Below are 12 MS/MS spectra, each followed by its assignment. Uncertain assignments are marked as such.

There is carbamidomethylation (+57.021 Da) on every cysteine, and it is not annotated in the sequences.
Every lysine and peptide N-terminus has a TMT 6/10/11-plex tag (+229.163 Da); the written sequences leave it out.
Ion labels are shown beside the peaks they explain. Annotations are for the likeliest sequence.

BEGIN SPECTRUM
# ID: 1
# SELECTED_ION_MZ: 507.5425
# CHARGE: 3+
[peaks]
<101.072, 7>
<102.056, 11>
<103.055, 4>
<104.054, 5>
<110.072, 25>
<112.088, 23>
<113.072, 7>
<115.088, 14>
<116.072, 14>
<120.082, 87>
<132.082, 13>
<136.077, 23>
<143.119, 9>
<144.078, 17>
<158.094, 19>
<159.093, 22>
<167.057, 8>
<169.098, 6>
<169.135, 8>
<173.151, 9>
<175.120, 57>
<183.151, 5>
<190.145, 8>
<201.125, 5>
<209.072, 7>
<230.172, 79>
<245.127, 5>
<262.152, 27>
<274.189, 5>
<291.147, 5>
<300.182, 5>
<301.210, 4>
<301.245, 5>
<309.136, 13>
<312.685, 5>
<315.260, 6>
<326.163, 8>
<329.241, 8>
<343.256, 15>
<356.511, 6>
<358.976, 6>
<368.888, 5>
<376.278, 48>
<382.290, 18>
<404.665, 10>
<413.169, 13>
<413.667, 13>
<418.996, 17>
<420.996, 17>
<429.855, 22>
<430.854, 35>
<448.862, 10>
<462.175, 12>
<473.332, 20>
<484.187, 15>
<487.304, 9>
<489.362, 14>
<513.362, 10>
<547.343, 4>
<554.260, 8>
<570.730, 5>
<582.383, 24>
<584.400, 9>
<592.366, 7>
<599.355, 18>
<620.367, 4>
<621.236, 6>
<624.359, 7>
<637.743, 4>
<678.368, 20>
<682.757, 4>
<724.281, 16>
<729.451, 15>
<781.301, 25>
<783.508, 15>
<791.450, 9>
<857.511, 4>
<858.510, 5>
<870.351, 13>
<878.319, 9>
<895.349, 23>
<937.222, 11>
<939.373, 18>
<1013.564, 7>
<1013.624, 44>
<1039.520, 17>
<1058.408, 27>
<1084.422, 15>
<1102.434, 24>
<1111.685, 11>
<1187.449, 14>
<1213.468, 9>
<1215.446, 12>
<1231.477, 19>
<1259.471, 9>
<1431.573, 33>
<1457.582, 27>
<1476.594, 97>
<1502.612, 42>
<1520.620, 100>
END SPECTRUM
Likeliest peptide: no confident match
Precursor neutral mass: 1519.606 Da

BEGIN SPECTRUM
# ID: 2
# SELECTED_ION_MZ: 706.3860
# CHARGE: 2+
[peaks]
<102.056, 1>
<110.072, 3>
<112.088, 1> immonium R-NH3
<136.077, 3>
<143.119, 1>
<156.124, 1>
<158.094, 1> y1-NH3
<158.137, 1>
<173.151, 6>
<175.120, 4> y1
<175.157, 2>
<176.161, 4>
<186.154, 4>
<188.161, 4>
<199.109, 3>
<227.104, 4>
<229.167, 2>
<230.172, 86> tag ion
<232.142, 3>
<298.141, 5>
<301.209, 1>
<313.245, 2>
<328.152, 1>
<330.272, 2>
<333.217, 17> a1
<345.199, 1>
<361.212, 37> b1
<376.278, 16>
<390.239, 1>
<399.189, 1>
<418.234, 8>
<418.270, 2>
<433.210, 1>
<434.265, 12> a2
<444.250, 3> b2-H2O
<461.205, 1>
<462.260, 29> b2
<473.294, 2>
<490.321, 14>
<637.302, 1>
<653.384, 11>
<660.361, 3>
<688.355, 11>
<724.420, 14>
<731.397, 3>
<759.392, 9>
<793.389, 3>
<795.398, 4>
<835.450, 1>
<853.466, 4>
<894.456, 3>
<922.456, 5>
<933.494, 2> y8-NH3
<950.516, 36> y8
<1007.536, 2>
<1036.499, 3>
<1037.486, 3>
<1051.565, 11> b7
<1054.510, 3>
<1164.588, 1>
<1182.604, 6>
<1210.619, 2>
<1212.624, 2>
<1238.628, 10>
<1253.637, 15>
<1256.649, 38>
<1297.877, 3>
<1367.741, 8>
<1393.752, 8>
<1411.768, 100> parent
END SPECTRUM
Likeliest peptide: MTSQARFSVR
Posterior probability: 0.35
Precursor neutral mass: 1410.757 Da

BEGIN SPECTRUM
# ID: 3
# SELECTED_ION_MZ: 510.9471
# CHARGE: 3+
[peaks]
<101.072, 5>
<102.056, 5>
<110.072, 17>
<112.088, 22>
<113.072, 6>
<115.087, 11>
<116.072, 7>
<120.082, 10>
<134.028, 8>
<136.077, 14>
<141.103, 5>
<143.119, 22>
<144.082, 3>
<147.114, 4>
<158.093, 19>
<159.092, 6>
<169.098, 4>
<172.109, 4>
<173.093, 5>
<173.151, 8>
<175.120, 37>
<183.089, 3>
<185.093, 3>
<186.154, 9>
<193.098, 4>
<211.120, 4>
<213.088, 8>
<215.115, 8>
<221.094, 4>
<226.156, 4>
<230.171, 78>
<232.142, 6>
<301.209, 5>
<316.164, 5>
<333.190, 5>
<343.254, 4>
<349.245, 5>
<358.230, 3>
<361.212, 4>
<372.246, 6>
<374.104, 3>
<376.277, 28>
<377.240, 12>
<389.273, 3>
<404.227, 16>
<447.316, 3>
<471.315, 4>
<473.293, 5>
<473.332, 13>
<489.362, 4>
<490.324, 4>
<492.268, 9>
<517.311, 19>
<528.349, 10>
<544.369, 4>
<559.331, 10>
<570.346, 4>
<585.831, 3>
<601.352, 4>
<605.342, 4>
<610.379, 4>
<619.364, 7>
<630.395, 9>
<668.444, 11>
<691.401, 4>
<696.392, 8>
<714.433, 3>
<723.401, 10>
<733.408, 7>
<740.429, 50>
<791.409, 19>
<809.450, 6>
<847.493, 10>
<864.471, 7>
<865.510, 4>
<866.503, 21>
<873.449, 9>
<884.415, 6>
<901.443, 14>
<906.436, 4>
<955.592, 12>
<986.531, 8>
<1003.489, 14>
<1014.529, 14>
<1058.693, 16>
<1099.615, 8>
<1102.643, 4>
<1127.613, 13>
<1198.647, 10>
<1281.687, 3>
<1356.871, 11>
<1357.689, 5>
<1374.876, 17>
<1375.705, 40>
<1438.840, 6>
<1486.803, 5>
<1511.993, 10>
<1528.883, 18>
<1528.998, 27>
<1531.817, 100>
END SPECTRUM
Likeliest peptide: no confident match
Precursor neutral mass: 1529.819 Da

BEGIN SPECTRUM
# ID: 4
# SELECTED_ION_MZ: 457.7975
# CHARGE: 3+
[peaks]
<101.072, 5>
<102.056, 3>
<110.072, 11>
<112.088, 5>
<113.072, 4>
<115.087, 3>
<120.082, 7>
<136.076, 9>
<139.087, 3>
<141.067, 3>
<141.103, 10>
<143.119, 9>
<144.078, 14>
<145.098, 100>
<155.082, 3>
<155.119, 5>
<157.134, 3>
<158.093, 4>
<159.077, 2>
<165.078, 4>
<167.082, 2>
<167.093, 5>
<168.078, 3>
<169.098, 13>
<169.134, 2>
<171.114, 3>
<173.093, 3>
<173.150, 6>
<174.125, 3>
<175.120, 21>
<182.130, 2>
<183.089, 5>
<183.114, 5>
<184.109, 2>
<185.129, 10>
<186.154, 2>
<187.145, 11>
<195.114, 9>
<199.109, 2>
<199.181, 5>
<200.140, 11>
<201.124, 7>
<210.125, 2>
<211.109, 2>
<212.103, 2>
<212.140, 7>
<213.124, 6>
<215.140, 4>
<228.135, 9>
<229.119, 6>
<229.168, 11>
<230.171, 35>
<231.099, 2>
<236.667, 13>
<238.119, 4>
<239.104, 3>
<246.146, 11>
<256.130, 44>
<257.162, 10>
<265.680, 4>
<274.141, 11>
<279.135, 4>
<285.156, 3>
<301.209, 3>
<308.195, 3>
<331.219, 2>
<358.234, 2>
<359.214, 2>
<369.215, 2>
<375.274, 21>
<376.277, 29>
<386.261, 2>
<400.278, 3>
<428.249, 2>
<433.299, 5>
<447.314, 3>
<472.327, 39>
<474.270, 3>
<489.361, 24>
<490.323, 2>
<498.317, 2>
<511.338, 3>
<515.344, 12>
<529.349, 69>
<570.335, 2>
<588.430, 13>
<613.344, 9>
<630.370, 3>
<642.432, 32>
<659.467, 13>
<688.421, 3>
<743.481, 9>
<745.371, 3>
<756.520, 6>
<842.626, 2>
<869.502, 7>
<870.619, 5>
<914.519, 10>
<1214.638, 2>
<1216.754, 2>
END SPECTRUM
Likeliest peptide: no confident match
Precursor neutral mass: 1370.371 Da

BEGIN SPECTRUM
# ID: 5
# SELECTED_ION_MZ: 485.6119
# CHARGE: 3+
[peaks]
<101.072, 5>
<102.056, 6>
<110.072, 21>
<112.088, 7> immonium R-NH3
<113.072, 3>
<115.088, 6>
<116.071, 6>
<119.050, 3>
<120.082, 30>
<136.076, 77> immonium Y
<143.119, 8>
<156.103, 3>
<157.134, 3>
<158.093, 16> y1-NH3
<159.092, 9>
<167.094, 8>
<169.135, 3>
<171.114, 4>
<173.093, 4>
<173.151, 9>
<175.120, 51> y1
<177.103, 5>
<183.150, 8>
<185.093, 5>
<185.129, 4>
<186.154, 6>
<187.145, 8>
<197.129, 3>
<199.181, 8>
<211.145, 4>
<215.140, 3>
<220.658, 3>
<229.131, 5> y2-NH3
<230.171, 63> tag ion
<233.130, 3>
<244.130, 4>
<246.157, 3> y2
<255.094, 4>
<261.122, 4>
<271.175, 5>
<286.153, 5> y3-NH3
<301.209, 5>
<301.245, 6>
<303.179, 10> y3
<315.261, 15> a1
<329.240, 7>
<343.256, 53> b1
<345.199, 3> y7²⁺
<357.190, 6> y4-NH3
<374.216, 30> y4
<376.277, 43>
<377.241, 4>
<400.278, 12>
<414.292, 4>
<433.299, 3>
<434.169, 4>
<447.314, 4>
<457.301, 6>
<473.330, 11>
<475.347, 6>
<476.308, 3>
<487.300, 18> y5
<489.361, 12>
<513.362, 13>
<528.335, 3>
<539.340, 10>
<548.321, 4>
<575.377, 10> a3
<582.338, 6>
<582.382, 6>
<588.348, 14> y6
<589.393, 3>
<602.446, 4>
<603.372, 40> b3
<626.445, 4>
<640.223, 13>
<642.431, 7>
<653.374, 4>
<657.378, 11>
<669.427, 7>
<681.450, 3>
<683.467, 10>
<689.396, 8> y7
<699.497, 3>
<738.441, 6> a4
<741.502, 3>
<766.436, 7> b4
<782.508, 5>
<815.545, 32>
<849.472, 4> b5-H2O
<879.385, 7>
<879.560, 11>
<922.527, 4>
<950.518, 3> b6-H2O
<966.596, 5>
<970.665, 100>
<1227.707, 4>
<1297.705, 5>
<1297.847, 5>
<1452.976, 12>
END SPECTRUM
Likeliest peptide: IPYYTTIAGAR
Posterior probability: 0.99
Mass error: +0.5 ppm
Backbone bonds with an ion: 9 of 10
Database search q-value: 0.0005
Species: Cupriavidus necator
Precursor neutral mass: 1453.814 Da

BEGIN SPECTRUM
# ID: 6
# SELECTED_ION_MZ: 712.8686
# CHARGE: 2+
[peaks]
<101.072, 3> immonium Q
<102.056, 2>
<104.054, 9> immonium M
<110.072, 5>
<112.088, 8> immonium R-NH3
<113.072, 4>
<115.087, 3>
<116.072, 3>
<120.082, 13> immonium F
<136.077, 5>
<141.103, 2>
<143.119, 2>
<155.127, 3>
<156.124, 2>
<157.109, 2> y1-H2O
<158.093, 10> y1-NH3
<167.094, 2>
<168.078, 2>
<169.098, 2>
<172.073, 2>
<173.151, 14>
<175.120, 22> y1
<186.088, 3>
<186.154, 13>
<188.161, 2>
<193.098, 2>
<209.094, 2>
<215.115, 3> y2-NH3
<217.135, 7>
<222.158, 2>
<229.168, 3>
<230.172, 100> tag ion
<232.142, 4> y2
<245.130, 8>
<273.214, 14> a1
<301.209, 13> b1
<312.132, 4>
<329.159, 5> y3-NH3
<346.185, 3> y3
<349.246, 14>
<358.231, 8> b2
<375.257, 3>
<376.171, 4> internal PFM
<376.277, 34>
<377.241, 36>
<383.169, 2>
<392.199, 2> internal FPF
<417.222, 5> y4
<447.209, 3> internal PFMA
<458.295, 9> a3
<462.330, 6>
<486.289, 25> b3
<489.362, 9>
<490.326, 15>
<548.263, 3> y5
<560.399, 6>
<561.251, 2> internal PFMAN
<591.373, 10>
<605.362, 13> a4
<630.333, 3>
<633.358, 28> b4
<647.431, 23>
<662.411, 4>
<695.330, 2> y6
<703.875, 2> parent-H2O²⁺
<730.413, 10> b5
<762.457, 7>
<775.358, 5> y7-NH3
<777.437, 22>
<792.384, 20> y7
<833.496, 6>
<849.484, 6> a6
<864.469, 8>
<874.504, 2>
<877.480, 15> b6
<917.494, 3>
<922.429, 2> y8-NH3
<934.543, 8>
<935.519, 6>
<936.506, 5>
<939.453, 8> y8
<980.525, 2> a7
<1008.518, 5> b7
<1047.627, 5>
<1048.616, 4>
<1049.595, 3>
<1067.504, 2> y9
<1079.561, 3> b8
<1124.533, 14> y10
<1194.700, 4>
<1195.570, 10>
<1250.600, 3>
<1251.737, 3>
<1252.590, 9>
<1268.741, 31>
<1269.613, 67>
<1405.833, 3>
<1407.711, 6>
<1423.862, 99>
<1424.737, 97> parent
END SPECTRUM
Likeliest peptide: AGQFPFMANGR
Posterior probability: 0.99
Mass error: -0.5 ppm
Backbone bonds with an ion: 10 of 10
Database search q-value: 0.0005
Species: Cupriavidus necator
Precursor neutral mass: 1423.723 Da

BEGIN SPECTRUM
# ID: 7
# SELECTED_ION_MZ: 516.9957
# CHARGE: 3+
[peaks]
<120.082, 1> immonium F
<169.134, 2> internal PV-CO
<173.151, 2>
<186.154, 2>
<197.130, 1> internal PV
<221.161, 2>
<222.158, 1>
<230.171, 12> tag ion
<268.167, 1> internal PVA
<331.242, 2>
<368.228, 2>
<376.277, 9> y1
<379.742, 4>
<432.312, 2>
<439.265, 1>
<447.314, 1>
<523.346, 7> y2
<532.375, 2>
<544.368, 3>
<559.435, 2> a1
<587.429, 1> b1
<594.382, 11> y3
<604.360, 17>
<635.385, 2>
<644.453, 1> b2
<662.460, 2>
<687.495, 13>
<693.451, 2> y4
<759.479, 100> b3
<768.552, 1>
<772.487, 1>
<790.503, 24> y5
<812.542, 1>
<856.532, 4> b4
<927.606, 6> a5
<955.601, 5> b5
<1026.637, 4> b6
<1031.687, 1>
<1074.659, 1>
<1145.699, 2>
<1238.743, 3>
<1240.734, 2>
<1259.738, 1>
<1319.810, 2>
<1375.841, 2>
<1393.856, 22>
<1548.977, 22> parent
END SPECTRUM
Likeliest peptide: KGDPVAFK
Posterior probability: 0.99
Mass error: +0.6 ppm
Backbone bonds with an ion: 7 of 7
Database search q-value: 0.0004
Species: Cupriavidus necator
Precursor neutral mass: 1547.965 Da

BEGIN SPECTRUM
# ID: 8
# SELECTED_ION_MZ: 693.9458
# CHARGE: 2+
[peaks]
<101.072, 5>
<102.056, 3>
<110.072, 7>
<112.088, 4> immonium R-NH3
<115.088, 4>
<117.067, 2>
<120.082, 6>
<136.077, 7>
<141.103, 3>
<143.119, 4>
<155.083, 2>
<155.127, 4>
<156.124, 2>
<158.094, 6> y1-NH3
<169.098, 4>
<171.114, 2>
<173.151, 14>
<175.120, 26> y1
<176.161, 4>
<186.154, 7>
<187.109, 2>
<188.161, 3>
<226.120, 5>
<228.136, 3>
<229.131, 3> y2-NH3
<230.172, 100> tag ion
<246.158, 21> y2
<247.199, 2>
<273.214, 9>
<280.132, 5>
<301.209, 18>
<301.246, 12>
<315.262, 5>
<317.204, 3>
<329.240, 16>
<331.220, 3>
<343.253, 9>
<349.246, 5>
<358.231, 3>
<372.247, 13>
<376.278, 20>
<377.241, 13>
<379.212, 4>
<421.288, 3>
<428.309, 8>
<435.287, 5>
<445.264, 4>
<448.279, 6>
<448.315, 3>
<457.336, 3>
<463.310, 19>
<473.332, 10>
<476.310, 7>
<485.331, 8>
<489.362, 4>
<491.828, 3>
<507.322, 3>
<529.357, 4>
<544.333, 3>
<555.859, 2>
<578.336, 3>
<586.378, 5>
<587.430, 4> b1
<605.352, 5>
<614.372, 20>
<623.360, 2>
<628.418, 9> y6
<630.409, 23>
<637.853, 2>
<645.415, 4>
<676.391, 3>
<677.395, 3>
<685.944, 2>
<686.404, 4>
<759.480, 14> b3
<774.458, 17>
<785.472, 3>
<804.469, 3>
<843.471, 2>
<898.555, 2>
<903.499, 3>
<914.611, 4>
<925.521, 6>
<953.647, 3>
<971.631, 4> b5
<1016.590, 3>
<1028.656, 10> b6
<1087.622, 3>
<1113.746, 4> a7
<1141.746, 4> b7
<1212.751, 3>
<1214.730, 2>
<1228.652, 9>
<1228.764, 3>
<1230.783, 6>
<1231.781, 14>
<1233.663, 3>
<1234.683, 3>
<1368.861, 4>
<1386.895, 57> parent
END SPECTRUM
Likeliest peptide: KGDVIGIAR
Posterior probability: 0.90
Mass error: +0.7 ppm
Backbone bonds with an ion: 6 of 8
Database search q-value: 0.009
Species: Cupriavidus necator
Precursor neutral mass: 1385.877 Da

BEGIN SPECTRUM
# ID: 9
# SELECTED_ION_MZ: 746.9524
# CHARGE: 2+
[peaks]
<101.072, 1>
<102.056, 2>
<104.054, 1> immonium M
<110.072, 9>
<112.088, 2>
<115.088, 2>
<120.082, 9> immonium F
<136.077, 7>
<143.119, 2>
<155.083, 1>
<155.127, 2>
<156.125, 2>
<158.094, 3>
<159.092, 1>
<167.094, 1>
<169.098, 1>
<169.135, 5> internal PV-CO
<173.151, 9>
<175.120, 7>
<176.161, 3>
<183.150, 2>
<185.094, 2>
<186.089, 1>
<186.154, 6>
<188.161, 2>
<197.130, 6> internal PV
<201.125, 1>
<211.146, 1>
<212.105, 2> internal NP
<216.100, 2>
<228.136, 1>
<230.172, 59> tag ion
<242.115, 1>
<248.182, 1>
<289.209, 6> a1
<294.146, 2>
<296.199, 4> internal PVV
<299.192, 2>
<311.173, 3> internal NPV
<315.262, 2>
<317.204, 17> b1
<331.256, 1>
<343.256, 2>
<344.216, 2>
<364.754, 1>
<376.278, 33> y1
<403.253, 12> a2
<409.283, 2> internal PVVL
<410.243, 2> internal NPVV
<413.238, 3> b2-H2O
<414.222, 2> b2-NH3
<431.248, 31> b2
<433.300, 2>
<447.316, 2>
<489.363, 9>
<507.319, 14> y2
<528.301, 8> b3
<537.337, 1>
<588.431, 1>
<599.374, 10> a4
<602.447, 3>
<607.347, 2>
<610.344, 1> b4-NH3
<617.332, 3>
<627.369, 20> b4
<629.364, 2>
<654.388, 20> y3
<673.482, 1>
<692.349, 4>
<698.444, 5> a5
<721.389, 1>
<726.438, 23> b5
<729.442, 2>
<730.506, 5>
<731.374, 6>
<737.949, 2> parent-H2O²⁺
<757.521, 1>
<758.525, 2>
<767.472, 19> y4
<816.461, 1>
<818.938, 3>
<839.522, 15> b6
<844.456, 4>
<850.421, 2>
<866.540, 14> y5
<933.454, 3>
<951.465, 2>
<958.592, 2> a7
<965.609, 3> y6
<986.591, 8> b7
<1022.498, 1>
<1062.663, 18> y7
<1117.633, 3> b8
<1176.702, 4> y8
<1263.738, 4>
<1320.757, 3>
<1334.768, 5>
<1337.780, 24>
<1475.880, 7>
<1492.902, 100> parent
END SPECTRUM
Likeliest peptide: SNPVVLFMK
Posterior probability: 0.99
Mass error: +0.9 ppm
Backbone bonds with an ion: 8 of 8
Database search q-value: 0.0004
Precursor neutral mass: 1491.890 Da

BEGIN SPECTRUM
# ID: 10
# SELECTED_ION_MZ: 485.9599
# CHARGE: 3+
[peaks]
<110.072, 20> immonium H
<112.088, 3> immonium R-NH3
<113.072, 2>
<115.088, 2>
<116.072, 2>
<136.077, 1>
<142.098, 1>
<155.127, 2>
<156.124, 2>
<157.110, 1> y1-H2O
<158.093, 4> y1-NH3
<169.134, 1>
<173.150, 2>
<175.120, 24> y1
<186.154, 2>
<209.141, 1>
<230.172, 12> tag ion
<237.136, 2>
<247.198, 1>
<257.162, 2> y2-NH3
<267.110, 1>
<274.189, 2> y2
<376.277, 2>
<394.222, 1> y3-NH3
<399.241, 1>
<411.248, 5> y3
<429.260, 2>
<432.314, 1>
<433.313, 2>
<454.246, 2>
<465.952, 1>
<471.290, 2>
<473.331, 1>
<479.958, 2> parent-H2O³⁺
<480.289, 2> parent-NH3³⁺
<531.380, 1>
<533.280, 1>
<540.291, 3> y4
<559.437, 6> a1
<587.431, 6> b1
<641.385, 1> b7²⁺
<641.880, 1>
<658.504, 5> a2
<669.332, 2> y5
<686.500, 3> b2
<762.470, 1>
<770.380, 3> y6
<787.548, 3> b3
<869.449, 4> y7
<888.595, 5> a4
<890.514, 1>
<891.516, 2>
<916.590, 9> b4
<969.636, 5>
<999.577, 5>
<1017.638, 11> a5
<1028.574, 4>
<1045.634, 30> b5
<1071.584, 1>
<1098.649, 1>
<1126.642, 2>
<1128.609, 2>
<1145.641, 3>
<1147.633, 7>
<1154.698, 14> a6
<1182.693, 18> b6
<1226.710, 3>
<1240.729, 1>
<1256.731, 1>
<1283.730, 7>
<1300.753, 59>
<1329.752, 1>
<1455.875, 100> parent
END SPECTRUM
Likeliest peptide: KVTEEHVR
Posterior probability: 0.99
Mass error: -2.2 ppm
Backbone bonds with an ion: 7 of 7
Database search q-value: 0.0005
Species: Cupriavidus necator
Precursor neutral mass: 1454.858 Da

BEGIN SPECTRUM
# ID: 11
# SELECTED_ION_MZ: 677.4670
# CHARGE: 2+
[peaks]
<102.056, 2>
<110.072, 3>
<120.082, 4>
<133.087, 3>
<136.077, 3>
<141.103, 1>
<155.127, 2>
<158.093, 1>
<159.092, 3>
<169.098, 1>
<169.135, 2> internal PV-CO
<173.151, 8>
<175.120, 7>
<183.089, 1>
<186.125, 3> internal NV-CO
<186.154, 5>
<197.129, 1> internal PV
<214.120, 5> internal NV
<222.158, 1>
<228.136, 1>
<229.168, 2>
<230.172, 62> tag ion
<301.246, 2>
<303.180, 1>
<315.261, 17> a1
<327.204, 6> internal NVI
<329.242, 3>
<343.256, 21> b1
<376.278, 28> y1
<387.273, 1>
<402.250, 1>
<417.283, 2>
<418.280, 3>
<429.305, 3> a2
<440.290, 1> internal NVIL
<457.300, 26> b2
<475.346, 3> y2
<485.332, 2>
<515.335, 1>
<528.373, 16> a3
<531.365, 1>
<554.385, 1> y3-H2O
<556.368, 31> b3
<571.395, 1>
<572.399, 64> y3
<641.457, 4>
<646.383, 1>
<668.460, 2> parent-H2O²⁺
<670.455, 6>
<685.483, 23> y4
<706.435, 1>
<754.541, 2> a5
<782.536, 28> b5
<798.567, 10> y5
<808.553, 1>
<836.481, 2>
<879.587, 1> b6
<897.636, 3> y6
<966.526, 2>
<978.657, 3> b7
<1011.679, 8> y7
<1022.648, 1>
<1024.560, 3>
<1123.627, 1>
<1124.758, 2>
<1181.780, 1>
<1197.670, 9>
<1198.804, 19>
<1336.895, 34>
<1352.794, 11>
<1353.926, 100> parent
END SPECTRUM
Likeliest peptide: INVILPVK
Posterior probability: 0.99
Mass error: +2.5 ppm
Backbone bonds with an ion: 7 of 7
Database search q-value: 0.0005
Species: Cupriavidus necator
Precursor neutral mass: 1352.919 Da

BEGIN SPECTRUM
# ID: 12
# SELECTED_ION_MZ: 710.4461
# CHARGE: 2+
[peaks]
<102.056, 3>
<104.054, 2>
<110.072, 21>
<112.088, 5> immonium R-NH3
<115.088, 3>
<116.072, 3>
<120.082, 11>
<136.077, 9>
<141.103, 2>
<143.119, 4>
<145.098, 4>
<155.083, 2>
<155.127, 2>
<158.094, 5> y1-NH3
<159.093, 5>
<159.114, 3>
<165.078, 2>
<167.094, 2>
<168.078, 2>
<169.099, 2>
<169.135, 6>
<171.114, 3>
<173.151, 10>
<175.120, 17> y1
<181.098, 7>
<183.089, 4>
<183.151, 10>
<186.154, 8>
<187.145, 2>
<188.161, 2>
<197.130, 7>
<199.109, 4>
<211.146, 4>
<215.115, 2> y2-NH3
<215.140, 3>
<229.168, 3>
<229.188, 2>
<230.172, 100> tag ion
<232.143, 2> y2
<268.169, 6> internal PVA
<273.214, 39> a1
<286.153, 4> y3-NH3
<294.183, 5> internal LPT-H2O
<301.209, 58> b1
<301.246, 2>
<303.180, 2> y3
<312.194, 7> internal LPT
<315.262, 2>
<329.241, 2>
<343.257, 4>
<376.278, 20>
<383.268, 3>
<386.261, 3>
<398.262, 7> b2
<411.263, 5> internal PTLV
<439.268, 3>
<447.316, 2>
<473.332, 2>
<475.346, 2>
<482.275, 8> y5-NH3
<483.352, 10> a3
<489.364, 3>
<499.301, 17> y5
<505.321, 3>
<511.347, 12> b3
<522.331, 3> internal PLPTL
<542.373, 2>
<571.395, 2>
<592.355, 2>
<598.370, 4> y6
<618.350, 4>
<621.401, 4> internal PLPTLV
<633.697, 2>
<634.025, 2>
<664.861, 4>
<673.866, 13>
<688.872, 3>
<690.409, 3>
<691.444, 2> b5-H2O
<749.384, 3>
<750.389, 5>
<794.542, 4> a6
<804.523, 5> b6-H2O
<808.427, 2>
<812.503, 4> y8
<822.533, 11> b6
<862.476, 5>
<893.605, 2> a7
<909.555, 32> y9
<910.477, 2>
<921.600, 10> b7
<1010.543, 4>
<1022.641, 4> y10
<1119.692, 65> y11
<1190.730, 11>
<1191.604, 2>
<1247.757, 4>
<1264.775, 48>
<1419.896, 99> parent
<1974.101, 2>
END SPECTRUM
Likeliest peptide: APLPTLVPVAGR
Posterior probability: 0.99
Mass error: -2.5 ppm
Backbone bonds with an ion: 9 of 11
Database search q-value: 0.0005
Species: Cupriavidus necator
Precursor neutral mass: 1418.878 Da

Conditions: The origin of the sample is Cupriavidus necator H16. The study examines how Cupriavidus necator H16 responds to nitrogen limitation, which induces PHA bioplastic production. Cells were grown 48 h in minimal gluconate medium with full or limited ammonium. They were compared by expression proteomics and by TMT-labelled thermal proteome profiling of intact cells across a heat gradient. enzyme=trypsin. The mass spectrometer was Q Exactive. Fragment m/z values are singly charged equivalents where a charge could be assigned, and as recorded otherwise.